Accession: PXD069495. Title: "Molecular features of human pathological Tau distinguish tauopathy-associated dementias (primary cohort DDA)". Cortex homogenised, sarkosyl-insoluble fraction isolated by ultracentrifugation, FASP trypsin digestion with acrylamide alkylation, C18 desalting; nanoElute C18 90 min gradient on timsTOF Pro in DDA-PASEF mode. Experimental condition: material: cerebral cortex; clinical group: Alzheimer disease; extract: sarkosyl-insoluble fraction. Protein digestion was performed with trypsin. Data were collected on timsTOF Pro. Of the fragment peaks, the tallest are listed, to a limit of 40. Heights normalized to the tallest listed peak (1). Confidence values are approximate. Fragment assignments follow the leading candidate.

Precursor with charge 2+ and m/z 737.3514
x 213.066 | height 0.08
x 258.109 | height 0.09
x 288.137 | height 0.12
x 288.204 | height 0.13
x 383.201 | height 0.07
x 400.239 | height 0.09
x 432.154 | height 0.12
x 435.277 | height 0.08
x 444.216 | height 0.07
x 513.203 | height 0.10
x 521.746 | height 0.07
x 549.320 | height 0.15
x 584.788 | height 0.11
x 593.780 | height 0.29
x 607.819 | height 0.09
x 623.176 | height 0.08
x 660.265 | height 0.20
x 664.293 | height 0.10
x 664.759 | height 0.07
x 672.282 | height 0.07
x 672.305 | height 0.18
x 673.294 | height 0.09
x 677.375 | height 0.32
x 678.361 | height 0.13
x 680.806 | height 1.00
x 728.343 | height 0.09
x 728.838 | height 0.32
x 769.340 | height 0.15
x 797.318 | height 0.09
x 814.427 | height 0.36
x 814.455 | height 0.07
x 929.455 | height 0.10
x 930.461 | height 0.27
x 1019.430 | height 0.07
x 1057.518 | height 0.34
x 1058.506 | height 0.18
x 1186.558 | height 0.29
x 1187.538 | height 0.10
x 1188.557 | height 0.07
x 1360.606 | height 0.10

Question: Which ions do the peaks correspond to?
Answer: 288.204 [y2 +LR] | 435.277 [y3 +F] | 549.320 [y4 +N] | 677.375 [y5 +Q] | 814.427 [y6 +H] | 929.455 [y7 +D] | 1057.518 [y8 +Q] | 1186.558 [y9 +E] | 593.780 [y9^2] | 1360.606 [y10 +C[Propionamide]] | 680.806 [y10^2] | 288.137 [b2 +IC[Propionamide]] | 660.265 [b5 +EQD] | 797.318 [b6 +H] | 584.788 [y9-H2O^2] | 672.305 [y10-NH3^2] | 728.343 [parent-H2O^2] | 728.838 [parent-NH3^2] | 258.109 [internal EQ] | 432.154 [internal C[Propionamide]EQ]

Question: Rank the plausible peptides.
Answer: IC[Propionamide]EQDHQNFLR
Confidence in the match: 0.99

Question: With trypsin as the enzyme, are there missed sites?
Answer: No missed cleavages.

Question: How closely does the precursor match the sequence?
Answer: The computed m/z is 737.3488; the error is therefore +3.5 ppm.